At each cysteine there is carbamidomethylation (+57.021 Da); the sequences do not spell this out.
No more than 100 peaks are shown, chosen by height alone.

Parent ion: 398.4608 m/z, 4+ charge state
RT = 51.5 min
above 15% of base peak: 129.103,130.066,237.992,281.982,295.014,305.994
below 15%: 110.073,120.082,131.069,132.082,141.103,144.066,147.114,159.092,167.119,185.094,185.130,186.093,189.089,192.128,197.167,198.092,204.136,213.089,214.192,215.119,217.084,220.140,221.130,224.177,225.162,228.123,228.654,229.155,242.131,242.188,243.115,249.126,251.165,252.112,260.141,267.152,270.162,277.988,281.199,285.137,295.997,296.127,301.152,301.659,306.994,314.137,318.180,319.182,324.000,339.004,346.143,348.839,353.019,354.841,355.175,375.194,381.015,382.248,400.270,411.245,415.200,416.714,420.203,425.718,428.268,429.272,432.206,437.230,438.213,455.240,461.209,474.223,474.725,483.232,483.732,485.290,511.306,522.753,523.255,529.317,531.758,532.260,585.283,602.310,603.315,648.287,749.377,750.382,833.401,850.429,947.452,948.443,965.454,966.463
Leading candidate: KIWTPDTFFHNGK, almost certain
Mods: none; Chemical formula: C76H107N19O19; Precursor error: +9.4 ppm; Explained intensity: 39%; Cleavages seen: 11 of 12; Measured neutral mass: 1589.814 Da; Residues whose order the peaks leave open: K1-I2
Peak identities: y1-H2O (129.103), y5 (602.310), imm F (120.082), y4 (455.240), y9^3 (354.841), y9^2 (531.758), y3 (318.180), y6 (749.377), y8 (965.454), y7 (850.429), y9^2+i (532.260), b4 (529.317), y9^3+i (355.175), imm H (110.073), y7^2 (425.718), y8^2 (483.232), y6^2 (375.194), internal TPD (314.137), b3 (428.268), b4-H2O (511.306), y9-H2O^2 (522.753), y4-NH3 (438.213), y5+i (603.315), y8-H2O^2 (474.223), y2 (204.136), imm W (159.092), y8^2+i (483.732), y3-NH3 (301.152), b2-H2O (224.177), b2 (242.188), y8-H2O (947.452), y9-H2O^2+i (523.255), y5-NH3 (585.283), y6+i (750.382), y8+i (966.463), internal FFH (432.206), y5^2 (301.659), y8-H2O^2+i (474.725), a3 (400.270), internal TPD-H2O (296.127), y1 (147.114), internal PDTF (461.209), y4-H2O (437.230), b2-NH3 (225.162), y7-H2O^2 (416.714), y4^2 (228.123), b3-NH3 (411.245), y3+i (319.182), y7-NH3 (833.401), a2 (214.192), b3+i (429.272)

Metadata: The sample was taken from Homo sapiens. Ions fragmented via HCD.